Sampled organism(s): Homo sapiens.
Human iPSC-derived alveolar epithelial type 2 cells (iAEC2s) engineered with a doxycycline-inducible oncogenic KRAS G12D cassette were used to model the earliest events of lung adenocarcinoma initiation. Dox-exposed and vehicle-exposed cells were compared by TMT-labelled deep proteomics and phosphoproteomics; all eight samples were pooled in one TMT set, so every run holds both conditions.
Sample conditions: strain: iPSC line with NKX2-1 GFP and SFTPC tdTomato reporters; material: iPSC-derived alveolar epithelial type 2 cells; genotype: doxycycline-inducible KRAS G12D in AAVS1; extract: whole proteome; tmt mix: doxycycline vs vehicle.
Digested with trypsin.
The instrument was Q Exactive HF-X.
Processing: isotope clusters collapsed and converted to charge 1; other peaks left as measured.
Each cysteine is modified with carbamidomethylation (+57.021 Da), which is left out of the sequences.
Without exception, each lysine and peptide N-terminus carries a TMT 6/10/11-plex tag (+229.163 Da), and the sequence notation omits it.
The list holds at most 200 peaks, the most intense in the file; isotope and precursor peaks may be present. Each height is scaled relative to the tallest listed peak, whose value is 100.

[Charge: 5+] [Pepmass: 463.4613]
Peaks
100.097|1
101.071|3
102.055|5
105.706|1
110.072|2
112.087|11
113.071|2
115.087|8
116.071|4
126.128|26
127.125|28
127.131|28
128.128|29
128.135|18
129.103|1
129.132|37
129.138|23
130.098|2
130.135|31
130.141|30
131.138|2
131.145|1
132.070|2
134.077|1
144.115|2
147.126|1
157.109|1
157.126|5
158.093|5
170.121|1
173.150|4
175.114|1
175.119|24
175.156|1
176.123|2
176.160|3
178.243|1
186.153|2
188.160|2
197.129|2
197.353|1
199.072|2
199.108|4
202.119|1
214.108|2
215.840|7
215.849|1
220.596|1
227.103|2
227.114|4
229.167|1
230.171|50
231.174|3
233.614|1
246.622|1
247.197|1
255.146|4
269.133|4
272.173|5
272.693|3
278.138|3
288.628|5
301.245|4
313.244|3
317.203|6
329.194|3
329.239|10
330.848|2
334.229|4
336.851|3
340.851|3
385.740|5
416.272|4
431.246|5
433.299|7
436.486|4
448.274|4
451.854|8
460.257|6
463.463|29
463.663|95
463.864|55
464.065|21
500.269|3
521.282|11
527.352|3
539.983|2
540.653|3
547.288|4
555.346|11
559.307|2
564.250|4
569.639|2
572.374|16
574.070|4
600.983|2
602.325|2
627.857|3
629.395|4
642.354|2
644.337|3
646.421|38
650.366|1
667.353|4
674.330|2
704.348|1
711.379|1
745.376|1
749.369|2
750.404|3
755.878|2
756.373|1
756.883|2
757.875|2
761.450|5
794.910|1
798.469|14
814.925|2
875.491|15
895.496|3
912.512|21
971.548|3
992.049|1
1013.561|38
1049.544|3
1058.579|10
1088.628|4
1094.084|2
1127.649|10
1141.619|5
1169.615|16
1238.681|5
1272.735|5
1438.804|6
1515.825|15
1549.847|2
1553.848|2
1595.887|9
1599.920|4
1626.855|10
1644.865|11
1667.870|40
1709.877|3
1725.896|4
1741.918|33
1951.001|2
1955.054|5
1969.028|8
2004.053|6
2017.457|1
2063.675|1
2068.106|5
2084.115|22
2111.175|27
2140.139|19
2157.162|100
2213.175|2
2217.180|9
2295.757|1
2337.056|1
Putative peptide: VSRPENEQLRNDNKR (confidence 99%)
Mods: only the fixed ones
Chemical formula: C90[13C]8H167N31[15N]2O31
Precursor error: -0.6 ppm
Explained intensity: 50%
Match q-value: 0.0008
Measured neutral mass: 2312.270 Da
Order not fixed by the main ion series: L9-R10, N13-K14
Peak annotations: Imm-Q = 101.07, Imm-E = 102.06, Imm-R-NH3 = 112.09, reporter = 126.13, reporter = 127.13, reporter = 127.13, reporter = 128.13, reporter = 128.14, reporter = 129.13, reporter = 129.14, reporter = 130.14, reporter = 130.14, reporter = 131.14, reporter = 131.15, y1-H2O = 157.11, y1-NH3 = 158.09, y1 = 175.12, y1 13C = 176.12, internal PE-CO = 199.11, internal PE = 227.10, cleaved tag = 230.17, cleaved tag 13C = 231.17, a1 = 301.25, b1 = 329.24, b2 = 416.27, parent(5+) = 463.46, b7(2+) = 521.28, b3-NH3 = 555.35, b3 = 572.37, y3-NH3 = 629.40, y3 = 646.42, y4 = 761.45, b5 = 798.47, y5 = 875.49, b6 = 912.51, y7-NH3 = 1127.65, a8 = 1141.62, b8 = 1169.62, y8 = 1272.74, b10 = 1438.80, y10 = 1515.83, y11-H2O = 1626.86, y11 = 1644.87, b12 = 1667.87, y12 = 1741.92